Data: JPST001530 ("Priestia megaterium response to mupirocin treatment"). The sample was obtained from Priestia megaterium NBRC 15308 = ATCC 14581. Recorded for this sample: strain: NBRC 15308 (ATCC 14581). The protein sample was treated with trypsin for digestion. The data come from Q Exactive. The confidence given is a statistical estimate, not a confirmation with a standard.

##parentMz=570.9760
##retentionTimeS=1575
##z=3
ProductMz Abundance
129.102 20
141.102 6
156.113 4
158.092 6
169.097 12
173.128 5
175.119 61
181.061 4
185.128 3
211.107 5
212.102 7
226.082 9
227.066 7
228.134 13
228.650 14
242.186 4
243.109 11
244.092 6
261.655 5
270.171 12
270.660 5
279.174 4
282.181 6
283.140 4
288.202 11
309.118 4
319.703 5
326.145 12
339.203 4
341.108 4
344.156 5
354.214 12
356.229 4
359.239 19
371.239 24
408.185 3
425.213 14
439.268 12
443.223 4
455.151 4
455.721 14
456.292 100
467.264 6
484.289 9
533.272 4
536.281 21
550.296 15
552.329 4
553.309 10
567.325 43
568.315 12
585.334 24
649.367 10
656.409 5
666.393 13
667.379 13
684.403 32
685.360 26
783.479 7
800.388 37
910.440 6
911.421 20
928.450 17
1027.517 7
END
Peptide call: KLNQTVVQDDNPAIR
Confidence in the match: 99%
Mods: none | Monoisotopic mass: 1709.9060 Da | Error: +0.1 ppm | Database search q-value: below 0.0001 | Protein match: Large ribosomal subunit protein uL30 (rpmD, A0A0B6AME8) | Organism: Priestia megaterium | Observed mass: 1709.906 Da
Matched peaks:
141.102 → internal PA-CO
158.092 → y1-NH3
169.097 → internal PA
175.119 → y1
185.128 → internal AI
212.102 → internal NP
228.134 → internal LN
228.650 → y4++
242.186 → b2
243.109 → internal NQ
244.092 → internal QD
282.181 → internal PAI
283.140 → internal NPA
288.202 → y2
326.145 → internal NQT-H2O
339.203 → b3-NH3
344.156 → internal NQT
356.229 → b3
359.239 → y3
439.268 → y4-NH3
443.223 → internal NQTV
455.721 → y8-H2O++
456.292 → y4
467.264 → b4-NH3
484.289 → b4
553.309 → y5-NH3
567.325 → b5-H2O
585.334 → b5
656.409 → a6
666.393 → b6-H2O
667.379 → b6-NH3
684.403 → b6
685.360 → y6
800.388 → y7
910.440 → y8-H2O
911.421 → y8-NH3
928.450 → y8
1027.517 → y9